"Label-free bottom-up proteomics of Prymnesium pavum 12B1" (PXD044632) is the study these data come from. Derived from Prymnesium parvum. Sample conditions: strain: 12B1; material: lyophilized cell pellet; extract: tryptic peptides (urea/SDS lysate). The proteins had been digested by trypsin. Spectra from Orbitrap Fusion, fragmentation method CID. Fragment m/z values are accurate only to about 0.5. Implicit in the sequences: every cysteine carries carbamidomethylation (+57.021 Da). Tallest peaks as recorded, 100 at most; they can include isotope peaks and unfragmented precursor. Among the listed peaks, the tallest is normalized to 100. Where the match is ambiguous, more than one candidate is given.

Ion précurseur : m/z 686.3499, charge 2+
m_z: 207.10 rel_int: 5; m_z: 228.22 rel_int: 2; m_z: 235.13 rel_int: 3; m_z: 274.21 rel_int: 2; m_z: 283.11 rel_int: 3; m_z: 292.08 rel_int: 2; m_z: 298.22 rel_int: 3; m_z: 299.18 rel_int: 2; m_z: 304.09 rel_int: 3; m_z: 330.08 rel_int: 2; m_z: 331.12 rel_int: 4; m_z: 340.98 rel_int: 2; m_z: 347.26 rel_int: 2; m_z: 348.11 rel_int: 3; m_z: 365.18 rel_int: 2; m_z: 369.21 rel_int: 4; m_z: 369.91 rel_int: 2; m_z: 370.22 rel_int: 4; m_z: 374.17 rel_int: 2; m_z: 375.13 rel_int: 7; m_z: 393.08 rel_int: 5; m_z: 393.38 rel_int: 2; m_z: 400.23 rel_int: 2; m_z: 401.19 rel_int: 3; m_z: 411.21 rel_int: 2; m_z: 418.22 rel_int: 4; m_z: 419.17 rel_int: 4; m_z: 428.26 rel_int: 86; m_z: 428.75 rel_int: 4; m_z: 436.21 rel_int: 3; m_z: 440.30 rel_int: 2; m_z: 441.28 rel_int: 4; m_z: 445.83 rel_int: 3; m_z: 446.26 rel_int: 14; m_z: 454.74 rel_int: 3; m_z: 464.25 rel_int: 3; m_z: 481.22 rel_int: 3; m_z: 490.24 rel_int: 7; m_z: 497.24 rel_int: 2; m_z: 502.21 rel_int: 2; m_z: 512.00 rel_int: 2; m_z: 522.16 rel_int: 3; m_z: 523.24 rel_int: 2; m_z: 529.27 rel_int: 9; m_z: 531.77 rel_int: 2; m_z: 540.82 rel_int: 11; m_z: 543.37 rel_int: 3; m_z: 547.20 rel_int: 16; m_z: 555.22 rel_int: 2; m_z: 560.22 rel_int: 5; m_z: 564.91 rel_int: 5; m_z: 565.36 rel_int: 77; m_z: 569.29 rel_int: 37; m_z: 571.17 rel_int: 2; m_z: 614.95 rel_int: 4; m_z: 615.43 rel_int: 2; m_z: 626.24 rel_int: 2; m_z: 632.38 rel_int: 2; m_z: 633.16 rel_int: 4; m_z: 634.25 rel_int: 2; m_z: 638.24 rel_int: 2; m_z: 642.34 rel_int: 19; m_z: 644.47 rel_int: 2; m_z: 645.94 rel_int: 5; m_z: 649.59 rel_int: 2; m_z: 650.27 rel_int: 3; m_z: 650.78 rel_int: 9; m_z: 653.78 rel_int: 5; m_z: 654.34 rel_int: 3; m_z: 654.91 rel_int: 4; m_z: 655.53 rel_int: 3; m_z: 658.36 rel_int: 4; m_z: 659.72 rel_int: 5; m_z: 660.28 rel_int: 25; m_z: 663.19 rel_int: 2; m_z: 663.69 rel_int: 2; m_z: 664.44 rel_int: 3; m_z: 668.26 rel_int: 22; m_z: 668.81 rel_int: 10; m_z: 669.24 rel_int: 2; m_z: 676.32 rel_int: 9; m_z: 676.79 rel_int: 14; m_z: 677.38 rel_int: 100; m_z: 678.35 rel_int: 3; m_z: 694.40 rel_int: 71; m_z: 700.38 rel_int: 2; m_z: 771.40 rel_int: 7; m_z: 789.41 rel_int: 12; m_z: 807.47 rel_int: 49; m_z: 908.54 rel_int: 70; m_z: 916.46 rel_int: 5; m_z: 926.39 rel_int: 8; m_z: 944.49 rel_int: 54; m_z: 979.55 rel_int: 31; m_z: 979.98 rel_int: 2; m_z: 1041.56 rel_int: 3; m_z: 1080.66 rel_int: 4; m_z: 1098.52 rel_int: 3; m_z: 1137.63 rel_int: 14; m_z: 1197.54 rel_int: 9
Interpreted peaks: 207.10 a2, 235.13 b2, 292.08 b3, 365.18 a4, 375.13 b4-H2O, 428.26 y4, 436.21 a5, 446.26 b5-H2O, 454.74 y8²⁺, 464.25 b5, 540.82 y10²⁺ or b11-H2O²⁺, 547.20 b6-H2O or y5-H2O, 565.36 y5, 569.29 y11²⁺, 650.78 y12²⁺, 660.28 b7-H2O, 676.32 y6-H2O, 677.38 precursor-H2O²⁺, 694.40 y6, 789.41 b8-H2O, 807.47 y7, 908.54 y8, 916.46 a9, 926.39 b9-H2O, 944.49 b9, 979.55 y9, 1041.56 b10, 1080.66 y10, 1098.52 b11, 1137.63 y11, 1197.54 b12
Top candidate: AYGTATIEHPGVR
Estimated confidence: high, 99%
Modified residues: none | Calculated mass: 1370.6943 Da | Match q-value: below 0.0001 | Order not shown by the fragments: none